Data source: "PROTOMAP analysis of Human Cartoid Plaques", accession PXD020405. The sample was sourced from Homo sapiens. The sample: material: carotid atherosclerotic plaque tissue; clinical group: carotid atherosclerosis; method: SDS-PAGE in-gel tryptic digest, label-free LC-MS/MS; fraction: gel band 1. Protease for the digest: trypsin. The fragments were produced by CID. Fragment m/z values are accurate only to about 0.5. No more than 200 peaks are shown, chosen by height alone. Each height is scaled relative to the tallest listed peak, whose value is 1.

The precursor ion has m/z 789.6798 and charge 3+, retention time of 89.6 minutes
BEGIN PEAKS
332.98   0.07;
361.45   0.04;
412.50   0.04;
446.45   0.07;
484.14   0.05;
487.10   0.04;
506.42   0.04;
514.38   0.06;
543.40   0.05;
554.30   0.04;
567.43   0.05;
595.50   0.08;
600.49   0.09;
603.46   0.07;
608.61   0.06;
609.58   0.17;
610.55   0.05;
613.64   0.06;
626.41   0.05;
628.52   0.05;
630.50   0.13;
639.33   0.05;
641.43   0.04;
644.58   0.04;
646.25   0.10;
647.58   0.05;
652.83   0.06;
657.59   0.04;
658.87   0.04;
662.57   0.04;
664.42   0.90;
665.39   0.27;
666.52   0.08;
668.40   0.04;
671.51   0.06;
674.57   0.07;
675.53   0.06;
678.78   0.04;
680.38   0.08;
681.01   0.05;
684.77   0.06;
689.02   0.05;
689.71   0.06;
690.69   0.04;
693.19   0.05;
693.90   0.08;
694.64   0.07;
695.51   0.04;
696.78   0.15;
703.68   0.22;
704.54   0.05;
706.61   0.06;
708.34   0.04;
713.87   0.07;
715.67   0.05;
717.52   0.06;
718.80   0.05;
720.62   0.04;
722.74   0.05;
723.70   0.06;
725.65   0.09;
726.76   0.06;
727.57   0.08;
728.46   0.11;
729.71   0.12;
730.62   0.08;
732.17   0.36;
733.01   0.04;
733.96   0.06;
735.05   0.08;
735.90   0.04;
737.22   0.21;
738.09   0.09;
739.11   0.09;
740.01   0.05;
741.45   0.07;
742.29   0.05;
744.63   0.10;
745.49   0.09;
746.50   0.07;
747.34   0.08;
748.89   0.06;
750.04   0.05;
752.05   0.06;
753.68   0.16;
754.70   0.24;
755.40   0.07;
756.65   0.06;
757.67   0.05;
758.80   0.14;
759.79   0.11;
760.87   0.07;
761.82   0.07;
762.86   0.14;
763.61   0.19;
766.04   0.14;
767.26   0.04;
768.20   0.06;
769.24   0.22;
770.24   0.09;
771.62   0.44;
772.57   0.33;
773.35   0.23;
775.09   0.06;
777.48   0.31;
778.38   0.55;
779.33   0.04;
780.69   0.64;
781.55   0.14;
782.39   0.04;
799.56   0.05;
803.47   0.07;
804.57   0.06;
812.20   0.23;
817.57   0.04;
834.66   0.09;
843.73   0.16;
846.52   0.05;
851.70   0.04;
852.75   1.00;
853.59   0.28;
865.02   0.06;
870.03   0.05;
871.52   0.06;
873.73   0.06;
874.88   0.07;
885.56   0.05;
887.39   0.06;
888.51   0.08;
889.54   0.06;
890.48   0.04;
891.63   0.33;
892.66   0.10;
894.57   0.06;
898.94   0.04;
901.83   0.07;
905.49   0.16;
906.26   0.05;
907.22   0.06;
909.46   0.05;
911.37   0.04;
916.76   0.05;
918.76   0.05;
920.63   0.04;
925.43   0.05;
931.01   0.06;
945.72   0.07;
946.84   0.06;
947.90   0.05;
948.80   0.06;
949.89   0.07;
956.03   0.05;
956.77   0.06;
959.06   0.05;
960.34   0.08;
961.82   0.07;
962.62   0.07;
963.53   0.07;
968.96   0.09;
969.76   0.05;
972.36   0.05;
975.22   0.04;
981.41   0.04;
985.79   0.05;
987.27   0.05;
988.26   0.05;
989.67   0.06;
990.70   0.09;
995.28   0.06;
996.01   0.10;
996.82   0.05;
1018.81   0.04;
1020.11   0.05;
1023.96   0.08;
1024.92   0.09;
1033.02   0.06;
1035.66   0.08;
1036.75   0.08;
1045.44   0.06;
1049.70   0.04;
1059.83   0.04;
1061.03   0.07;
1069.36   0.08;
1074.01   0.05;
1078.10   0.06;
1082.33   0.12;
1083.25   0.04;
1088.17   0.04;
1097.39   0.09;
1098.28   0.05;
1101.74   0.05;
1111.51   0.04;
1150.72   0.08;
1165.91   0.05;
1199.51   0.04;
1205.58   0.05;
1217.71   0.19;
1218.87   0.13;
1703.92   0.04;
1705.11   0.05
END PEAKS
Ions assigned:
y4	567.43
b13-H2O^2	600.49
b13^2	609.58
y5	664.42
y5 M+1	665.39
b14-H2O^2	680.38
y12^2	703.68
b8-NH3	728.46
y13^2	732.17
b15^2	739.11
y6	777.48
y14^2	812.20
b17^2	852.75
b9-NH3	888.51
b9-NH3 M+1	889.54
y7	891.63
y7 M+1	892.66
b9	905.49
y17^2	968.96
y8	990.70
b21^2	1097.39
y9	1150.72
b13	1217.71
b13 M+1	1218.87
Call: C[Carbamidomethyl]AAGATNVC[Carbamidomethyl]GPGTC[Carbamidomethyl]VNLPD[Carbamidomethyl]GYR (leaning)